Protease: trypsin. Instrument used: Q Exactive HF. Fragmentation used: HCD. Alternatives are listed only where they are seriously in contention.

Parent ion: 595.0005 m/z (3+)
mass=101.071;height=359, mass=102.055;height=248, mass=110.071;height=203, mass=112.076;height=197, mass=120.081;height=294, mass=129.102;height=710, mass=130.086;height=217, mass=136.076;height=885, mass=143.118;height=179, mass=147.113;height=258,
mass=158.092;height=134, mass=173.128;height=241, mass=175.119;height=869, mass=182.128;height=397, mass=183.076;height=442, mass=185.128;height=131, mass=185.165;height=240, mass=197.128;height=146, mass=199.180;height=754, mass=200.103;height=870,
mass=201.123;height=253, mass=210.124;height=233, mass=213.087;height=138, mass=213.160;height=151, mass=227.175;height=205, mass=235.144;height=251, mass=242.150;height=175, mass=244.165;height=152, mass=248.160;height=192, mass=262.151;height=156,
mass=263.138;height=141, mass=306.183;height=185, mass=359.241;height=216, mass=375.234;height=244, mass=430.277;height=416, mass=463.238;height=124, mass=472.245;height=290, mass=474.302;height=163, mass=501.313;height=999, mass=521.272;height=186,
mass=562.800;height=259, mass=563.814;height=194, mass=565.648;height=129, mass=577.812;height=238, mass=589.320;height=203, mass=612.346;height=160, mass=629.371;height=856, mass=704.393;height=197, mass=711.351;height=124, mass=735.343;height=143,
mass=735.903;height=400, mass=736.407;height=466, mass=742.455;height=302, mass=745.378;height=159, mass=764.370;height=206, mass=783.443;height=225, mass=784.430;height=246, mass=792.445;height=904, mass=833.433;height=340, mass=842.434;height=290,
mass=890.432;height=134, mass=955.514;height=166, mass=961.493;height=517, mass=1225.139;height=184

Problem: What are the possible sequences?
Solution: AQLGRKEEELQAALAR - 99%

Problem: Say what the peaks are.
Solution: 501.313 = y5+ | 792.445 = y14++ | 200.103 = b2+ | 175.119 = y1+ | 629.371 = y6+ | 736.407 = y13++ isotope | 183.076 = b2-NH3+ | 430.277 = y4+ | 735.903 = y13++ | 101.071 = immonium Q | 742.455 = y7+ | 102.055 = immonium E | 577.812 = b10++ | 783.443 = b7+ | 359.241 = y3+ | 589.320 = precursor-NH3+++ | 521.272 = b9++ | 612.346 = y6-NH3+ | 158.092 = y1-NH3+